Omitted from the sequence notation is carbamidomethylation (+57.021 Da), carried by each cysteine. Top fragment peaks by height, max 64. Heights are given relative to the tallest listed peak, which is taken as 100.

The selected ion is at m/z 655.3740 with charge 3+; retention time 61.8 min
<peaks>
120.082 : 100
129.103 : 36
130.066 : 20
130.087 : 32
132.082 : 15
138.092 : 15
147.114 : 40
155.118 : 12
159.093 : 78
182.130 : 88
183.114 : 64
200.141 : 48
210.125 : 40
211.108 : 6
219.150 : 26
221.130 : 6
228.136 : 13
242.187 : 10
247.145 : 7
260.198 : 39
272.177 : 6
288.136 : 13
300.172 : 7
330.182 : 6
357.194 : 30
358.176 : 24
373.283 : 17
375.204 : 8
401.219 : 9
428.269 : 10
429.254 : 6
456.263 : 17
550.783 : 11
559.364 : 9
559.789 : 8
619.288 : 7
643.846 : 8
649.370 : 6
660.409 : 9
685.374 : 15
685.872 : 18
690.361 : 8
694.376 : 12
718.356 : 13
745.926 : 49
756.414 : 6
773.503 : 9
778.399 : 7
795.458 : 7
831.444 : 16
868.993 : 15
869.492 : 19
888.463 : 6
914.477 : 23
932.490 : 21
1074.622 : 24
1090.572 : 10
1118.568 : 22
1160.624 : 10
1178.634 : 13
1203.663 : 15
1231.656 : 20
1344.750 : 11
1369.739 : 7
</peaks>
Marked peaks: F immonium 120.082; y1-H2O 129.103; y1-NH3 130.087; y1 147.114; W immonium 159.093; a2 200.141; b2-H2O 210.125; b2-NH3 211.108; internal-VF-CO 219.150; b2 228.136; y2-H2O 242.187; internal-VF 247.145; y2 260.198; internal-WL-CO 272.177; internal-TW 288.136; internal-WL 300.172; b3-H2O 357.194; b3-NH3 358.176; y3 373.283; b3 375.204; internal-LTW 401.219; y7-NH3(2+) 428.269; b4-H2O 456.263; y4 559.364; internal-PYRDS 619.288; b11-H2O(2+) 643.846; p-H2O(3+) 649.370; y5 660.409; b12-H2O(2+) 694.376; internal-PYRDSV 718.356; y12(2+) 745.926; y6 773.503; y13(2+) 795.458; y14(2+) 868.993; y14(2+) 13C 869.492; y9 1074.622
Interpretation: QVFVPYRDSVLTWLLK
Probability: 0.99
Chemical formula: C95H146N22O23
Calculated mass: 1963.0931 Da
Cleavages seen: 10 of 15
Neutral mass: 1963.100 Da
Order taken from the database: Q1-V2, P5-R7, D8-V10

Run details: organism=Homo sapiens. For digestion, trypsin was used. Fragmentation: HCD.